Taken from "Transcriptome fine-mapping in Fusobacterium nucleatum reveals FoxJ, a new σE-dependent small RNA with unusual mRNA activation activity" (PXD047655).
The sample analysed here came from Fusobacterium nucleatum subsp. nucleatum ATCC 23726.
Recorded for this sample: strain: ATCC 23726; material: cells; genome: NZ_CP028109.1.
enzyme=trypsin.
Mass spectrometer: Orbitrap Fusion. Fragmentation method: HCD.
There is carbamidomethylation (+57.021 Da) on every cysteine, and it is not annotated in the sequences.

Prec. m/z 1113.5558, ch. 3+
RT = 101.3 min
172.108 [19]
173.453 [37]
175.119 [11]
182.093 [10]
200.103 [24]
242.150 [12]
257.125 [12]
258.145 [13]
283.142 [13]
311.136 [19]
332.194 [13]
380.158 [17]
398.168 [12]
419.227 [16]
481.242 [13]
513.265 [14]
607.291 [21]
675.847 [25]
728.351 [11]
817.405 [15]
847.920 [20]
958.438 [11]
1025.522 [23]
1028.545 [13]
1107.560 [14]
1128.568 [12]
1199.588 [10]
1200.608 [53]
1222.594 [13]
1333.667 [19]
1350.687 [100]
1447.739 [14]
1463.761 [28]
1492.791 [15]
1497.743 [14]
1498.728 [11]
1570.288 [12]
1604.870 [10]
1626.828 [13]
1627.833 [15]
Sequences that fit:
1. QAGASVGCSRPVAETLQYLPLDRYVGMSGQK (highly likely, 90%)
Elemental formula: C143H232N42O46S2 | Error: -2.7 ppm | Explained intensity: 63% | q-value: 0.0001 | Source protein: Rubredoxin (bcd, D5RDA0) | Position in protein: 467-497
Fragment annotation:
- a2, 172.108
- b2-H2O, 182.093
- b2, 200.103
- internal LQ, 242.150
- b3, 257.125
- y2-NH3, 258.145
- b4-NH3, 311.136
- y3, 332.194
- b5-NH3, 398.168
- y4, 419.227
- y9²⁺, 513.265
- y6, 607.291
- y12²⁺, 675.847
- b17-H2O²⁺, 847.920
- y9, 1025.522
- precursor-H2O³⁺, 1107.560
- y12-NH3, 1333.667
- y12, 1350.687
- y13, 1463.761
- y27-NH3²⁺, 1497.743
- y29²⁺, 1570.288
- y14, 1626.828
- y14 isotope, 1627.833